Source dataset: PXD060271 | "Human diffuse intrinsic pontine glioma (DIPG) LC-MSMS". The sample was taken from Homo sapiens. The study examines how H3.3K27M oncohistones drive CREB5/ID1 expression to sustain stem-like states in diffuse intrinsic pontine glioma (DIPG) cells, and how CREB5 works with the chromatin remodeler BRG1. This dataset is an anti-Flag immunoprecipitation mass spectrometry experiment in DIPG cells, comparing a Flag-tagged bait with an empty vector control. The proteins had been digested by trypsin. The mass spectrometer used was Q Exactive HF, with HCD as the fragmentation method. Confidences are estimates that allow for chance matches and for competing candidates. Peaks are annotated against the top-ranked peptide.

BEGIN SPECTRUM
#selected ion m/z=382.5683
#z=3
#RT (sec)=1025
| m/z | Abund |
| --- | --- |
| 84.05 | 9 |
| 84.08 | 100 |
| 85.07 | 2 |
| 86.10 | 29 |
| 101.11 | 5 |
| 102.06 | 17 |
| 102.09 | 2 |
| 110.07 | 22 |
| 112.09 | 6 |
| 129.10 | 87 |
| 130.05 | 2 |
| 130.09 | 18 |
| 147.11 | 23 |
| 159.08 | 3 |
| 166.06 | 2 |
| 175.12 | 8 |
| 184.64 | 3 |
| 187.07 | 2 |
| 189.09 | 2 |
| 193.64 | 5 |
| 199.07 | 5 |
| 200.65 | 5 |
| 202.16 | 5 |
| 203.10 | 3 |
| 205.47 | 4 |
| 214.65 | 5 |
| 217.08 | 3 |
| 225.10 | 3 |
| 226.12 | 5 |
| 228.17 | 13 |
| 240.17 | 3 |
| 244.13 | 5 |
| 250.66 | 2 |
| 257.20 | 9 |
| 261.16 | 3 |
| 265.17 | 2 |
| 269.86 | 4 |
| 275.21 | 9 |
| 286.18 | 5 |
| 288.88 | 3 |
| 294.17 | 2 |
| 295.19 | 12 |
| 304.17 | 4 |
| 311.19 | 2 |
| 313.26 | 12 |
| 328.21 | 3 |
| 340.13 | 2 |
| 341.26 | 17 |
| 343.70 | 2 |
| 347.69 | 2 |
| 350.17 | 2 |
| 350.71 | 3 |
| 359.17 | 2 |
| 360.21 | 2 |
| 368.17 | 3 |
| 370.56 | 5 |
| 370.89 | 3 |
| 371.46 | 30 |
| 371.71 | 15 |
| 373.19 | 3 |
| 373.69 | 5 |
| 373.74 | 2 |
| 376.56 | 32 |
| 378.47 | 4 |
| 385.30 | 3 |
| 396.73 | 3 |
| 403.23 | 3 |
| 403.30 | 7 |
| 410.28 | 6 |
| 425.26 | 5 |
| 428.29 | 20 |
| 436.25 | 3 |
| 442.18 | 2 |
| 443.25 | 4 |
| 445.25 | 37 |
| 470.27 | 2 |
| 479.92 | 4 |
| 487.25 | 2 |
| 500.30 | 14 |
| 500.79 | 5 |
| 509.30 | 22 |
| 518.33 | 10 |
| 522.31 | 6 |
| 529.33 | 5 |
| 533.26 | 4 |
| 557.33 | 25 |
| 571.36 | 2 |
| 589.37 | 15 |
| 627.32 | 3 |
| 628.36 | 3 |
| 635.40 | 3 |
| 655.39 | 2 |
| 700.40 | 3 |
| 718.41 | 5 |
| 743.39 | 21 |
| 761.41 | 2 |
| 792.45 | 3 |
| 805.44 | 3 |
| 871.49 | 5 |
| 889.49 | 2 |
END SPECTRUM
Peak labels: 84.08 -> imm(K-NH3) | 129.10 -> b2 2+ | 445.25 -> y8 2+ | 376.56 -> p-H2O 3+ | 147.11 -> y1 | 110.07 -> imm(H) | 509.30 -> y9 2+ | 130.09 -> y1-NH3 | 500.30 -> b9 2+ | 257.20 -> b2 | 112.09 -> imm(R-NH3) | 101.11 -> a1 | 871.49 -> y8-H2O | 436.25 -> y8-H2O 2+ | 240.17 -> b2-NH3 | 396.73 -> y7 2+ | 792.45 -> y7 | 655.39 -> y6
Proposed sequence: KKPHRPSPAK
P(correct): 99%
Mods: none | Elemental formula: C51H88N18O12 | Calculated monoisotopic mass: 1144.6829 Da | Mass error: +0.1 ppm | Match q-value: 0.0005 | From protein: Mitogen-activated protein kinase kinase kinase 20 (MAP3K20, Q9NYL2) | Protein's organism: Homo sapiens | Precursor neutral mass: 1144.683 Da | Residues whose order the peaks leave open: R5-A9